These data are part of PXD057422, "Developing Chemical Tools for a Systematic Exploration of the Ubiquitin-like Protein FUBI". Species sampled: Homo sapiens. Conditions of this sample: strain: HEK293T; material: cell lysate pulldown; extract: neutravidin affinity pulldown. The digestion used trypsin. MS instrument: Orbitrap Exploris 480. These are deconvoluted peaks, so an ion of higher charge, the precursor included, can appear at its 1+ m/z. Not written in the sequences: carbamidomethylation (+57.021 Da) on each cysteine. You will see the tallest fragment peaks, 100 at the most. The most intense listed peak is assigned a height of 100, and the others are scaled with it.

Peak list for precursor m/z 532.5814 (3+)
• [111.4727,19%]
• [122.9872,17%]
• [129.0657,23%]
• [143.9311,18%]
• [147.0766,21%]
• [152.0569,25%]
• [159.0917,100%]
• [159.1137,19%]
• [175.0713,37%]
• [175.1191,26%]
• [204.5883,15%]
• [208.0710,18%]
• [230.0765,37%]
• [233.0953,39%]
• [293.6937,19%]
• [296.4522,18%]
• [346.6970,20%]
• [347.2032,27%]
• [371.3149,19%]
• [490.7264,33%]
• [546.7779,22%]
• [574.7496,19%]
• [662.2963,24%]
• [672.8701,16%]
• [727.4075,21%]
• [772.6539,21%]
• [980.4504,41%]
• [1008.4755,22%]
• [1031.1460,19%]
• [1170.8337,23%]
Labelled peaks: no assignments
Sequence: none found
Measured neutral mass: 1594.722 Da